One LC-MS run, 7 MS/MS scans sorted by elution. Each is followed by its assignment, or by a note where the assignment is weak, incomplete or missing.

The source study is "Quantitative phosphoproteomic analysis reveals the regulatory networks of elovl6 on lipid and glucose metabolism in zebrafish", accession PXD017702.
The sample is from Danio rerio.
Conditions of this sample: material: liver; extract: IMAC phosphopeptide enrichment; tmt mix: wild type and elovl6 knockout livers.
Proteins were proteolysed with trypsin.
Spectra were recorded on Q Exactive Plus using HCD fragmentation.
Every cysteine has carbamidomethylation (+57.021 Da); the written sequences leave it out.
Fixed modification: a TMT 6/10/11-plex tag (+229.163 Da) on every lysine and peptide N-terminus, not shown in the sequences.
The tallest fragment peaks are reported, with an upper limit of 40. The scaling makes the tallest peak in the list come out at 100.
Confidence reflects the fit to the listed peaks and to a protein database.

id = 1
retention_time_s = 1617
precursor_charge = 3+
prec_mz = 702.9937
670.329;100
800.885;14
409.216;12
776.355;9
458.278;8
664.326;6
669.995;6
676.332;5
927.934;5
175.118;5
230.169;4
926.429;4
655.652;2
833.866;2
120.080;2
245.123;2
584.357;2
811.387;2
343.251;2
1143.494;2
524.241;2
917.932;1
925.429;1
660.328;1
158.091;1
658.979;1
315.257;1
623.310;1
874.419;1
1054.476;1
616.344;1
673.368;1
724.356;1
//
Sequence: IN(+0.98)GT(+79.97)GGSRENSTVDFSR
Probability: 0.90
Precursor mass error: +0.5 ppm
Species: Danio rerio
Neutral mass: 2105.959 Da
Annotation: 670.329 (p-H3PO4^3), 800.885 (b14-H3PO4^2), 409.216 (y3), 776.355 (y15-H3PO4^2), 458.278 (b2), 175.118 (y1), 230.169 (intact tag), 833.866 (y16-H3PO4^2), 120.080 (imm. F), 245.123 (y2-NH3), 811.387 (y7), 343.251 (b1), 524.241 (y4), 917.932 (b16-H3PO4^2), 925.429 (y8), 158.091 (y1-NH3), 315.257 (a1), 623.310 (y5), 874.419 (b15-H3PO4^2), 1054.476 (y9), 724.356 (y6)

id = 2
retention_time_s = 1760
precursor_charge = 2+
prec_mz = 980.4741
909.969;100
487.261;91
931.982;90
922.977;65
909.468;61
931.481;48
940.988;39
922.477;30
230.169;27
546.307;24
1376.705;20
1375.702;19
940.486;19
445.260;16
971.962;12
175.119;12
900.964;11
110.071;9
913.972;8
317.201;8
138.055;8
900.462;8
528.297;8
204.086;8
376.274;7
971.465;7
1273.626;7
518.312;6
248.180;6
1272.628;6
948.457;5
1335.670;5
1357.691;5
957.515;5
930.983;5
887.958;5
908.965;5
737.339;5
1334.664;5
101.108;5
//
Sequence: SQTPGGTVFSTT(+79.97)PGGTR
Probability: 0.50
Runners-up: SQTPGGTVFS(+79.97)TTPGGTR (0.25); SQTPGGTVFST(+79.97)TPGGTR (0.10); something unlisted (0.15)
Species: Danio rerio
Neutral mass: 1958.934 Da
Annotation (best match): 487.261 (y5), 931.982 (p-H3PO4^2 isotope), 931.481 (p-H3PO4^2), 230.169 (intact tag), 546.307 (b3), 1376.705 (b12-H3PO4 isotope), 1375.702 (b12-H3PO4), 940.486 (b8-NH3), 445.260 (b2), 971.962 (p-NH3^2), 175.119 (y1), 317.201 (b1), 528.297 (b3-H2O), 971.465 (p-H2O^2), 518.312 (a3), 957.515 (b8)

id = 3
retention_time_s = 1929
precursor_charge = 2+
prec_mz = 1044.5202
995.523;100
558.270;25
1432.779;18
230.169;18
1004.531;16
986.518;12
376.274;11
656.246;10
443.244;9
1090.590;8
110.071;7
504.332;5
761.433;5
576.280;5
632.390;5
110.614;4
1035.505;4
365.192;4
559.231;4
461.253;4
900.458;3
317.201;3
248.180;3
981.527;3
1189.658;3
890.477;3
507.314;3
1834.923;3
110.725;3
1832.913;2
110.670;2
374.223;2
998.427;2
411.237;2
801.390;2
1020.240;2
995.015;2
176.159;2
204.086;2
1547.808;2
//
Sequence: SGS(+79.97)N(+0.98)GSVVSLEEQQK
Probability: 0.90
Precursor mass error: +3.3 ppm
Species: Danio rerio
Neutral mass: 2087.026 Da
Annotation: 995.523 (p-H3PO4^2), 558.270 (b4-H3PO4), 1432.779 (y11), 230.169 (intact tag), 376.274 (y1), 656.246 (b4), 443.244 (b3-H3PO4), 1090.590 (y7), 504.332 (y2), 761.433 (y4), 632.390 (y3), 1035.505 (p-H2O^2), 900.458 (b8-H3PO4), 317.201 (b1), 1189.658 (y8), 890.477 (y5), 374.223 (b2), 998.427 (b8), 801.390 (b7-H3PO4), 1547.808 (y12)

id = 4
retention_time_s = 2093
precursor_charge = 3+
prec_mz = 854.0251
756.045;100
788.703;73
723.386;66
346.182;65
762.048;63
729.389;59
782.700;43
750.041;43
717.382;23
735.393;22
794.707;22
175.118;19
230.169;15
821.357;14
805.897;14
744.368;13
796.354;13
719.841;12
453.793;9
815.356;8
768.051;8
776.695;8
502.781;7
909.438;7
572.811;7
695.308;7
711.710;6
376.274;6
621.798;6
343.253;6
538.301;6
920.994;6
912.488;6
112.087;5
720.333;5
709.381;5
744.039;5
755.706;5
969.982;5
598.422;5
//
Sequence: LVRS(+79.97)RT(+79.97)AS(+79.97)GSS(+79.97)ITSFDGNR
Probability: 0.55
Runners-up: LVRS(+79.97)RT(+79.97)AS(+79.97)GS(+79.97)SITSFDGNR (0.30); LVRS(+79.97)RT(+79.97)ASGS(+79.97)S(+79.97)ITSFDGNR (0.10)
Species: Danio rerio
Neutral mass: 2559.053 Da
Annotation (best match): 346.182 (y3), 175.118 (y1), 230.169 (intact tag), 821.357 (p-H3PO4^3), 796.354 (y7), 502.781 (b6-H3PO4^2), 909.438 (y8), 695.308 (y6), 621.798 (b8-H3PO4^2), 343.253 (b1), 538.301 (b7-H3PO4^2), 112.087 (imm. R-NH3), 598.422 (b3)

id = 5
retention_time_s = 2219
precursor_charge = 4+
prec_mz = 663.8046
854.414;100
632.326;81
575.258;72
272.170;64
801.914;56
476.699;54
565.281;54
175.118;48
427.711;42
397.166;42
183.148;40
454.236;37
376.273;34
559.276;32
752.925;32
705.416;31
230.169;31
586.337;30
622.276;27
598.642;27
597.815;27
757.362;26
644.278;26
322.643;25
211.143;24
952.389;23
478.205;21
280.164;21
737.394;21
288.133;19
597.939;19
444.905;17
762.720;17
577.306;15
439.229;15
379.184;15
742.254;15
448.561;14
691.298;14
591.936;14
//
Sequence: S(+79.97)PQSQKS(+79.97)PLEPIS(+79.97)PGMDR
Probability: 0.90
Runners-up: S(+79.97)PQS(+79.97)QKSPLEPIS(+79.97)PGMDR (0.10)
Precursor mass error: +0.7 ppm
Species: Danio rerio
Neutral mass: 2651.189 Da
Annotation (best match): 854.414 (y8-H3PO4), 632.326 (b7-H3PO4^2), 575.258 (y5), 801.914 (b10-H3PO4^2), 476.699 (y8^2), 175.118 (y1), 427.711 (y8-H3PO4^2), 397.166 (b1), 183.148 (int PL-CO), 230.169 (intact tag), 622.276 (b3), 597.815 (b6^2), 757.362 (y7-H3PO4), 644.278 (y6-H3PO4), 322.643 (y6-H3PO4^2), 211.143 (int PL), 952.389 (y8), 478.205 (y4), 737.394 (b9-H3PO4^2), 288.133 (y5^2), 379.184 (y7-H3PO4^2), 742.254 (y6), 691.298 (b4-H2O)

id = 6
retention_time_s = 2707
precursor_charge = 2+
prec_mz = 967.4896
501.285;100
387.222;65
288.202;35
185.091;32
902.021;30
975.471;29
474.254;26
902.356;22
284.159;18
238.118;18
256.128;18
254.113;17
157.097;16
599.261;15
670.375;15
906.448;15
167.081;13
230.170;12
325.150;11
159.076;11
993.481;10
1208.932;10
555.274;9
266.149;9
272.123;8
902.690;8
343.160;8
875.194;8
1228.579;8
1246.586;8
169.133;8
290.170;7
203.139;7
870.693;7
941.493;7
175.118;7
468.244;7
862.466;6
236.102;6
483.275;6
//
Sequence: STT(+79.97)PPLSPSSPVSPSAL
Probability: 0.70
Runners-up: ST(+79.97)TPPLSPSSPVSPSAL (0.20); S(+79.97)TTPPLSPSSPVSPSAL (0.05)
Species: Danio rerio
Neutral mass: 1932.965 Da
Annotation (best match): 501.285 (b3-H3PO4), 387.222 (y4), 185.091 (int SP), 975.471 (b7-H2O), 474.254 (y5), 284.159 (int SPV), 238.118 (int PSA-H2O), 256.128 (int PSA), 254.113 (int SPS-H2O), 157.097 (int SP-CO), 599.261 (b3), 670.375 (y7), 906.448 (b6), 167.081 (int SP-H2O), 230.170 (intact tag), 159.076 (int SA), 993.481 (b7), 555.274 (int PSSPVS), 266.149 (int SPV-H2O), 272.123 (int SPS), 343.160 (int SPSA), 1246.586 (b10-H2O), 290.170 (y3), 203.139 (y2), 941.493 (y10), 468.244 (int PSSPV)

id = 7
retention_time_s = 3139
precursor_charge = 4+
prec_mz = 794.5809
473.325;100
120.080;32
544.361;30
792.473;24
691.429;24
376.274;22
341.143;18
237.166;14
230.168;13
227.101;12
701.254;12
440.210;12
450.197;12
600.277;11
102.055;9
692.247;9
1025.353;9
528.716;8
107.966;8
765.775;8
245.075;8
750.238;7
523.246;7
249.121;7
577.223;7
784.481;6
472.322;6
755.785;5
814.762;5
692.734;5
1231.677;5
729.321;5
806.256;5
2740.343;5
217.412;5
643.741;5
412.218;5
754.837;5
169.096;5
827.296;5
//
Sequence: NGS(+79.97)EES(+79.97)EEDDDEFAPENVTFAPK with an M+1 precursor
Probability: 0.85
Runners-up: something unlisted (0.15)
Species: Danio rerio
Neutral mass: 3174.294 Da (M+1 peak)
Annotation: 473.325 (y2), 120.080 (imm. F), 544.361 (y3), 792.473 (y5), 691.429 (y4), 376.274 (y1), 341.143 (int PEN), 237.166 (y2^2), 230.168 (intact tag), 227.101 (int PE), 440.210 (int PENV), 102.055 (imm. E), 245.075 (int ED), 249.121 (int TF), 1231.677 (y9), 169.096 (int AP)